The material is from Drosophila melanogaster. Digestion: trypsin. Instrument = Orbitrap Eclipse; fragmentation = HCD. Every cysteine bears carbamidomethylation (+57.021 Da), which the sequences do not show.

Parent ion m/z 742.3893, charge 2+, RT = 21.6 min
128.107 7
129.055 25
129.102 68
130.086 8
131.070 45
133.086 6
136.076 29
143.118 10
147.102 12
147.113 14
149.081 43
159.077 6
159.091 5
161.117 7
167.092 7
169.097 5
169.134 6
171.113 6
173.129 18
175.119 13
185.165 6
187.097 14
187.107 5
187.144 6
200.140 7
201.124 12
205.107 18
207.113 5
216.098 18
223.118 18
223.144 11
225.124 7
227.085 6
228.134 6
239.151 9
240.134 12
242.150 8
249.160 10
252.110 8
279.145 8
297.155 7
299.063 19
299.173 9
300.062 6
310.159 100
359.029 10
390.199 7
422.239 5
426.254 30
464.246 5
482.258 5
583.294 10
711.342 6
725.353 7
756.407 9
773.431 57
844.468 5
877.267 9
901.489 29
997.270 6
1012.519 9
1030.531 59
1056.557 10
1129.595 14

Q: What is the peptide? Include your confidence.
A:
  K(bio)VEGAPPLQYR	90%

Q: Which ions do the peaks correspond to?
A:
136.076,imm Y
175.119,y1
426.254,a2
583.294,b3
756.407,y6-NH3
773.431,y6
844.468,y7
901.489,y8
1012.519,y9-H2O
1030.531,y9
1129.595,y10

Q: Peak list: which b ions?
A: b3.

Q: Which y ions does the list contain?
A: y1, y6, y7, y8, y9 and y10.

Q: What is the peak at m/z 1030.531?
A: That peak, m/z 1030.531, is y9: the last 9 residues (EGAPPLQYR), charge 1+.

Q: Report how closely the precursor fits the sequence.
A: The error is -0.9 ppm, given a calculated m/z of 742.3899.